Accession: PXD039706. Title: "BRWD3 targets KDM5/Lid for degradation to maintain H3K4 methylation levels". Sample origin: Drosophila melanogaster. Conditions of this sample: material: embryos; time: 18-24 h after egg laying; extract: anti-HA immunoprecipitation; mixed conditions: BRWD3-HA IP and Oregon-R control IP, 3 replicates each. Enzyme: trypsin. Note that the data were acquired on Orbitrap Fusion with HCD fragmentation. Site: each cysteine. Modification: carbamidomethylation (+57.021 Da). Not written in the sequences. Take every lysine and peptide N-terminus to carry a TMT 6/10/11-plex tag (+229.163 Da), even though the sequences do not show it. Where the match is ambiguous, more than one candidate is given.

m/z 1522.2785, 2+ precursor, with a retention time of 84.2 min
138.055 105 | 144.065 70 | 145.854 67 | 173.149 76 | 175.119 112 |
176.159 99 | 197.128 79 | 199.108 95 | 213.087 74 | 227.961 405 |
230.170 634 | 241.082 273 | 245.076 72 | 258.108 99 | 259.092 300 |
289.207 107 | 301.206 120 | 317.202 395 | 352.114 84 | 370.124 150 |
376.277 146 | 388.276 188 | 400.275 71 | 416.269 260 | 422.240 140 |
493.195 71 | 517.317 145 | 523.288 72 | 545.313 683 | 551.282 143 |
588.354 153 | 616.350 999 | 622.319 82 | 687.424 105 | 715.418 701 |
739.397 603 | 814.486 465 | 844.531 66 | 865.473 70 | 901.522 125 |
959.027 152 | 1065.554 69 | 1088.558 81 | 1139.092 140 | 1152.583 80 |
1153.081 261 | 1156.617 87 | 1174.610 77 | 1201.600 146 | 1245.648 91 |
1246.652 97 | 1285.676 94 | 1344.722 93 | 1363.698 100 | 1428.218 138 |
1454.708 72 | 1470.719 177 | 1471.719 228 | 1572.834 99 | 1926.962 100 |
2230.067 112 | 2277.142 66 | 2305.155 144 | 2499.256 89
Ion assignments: no ion series assigned
Best hit: no reliable match
Observed mass: 3042.542 Da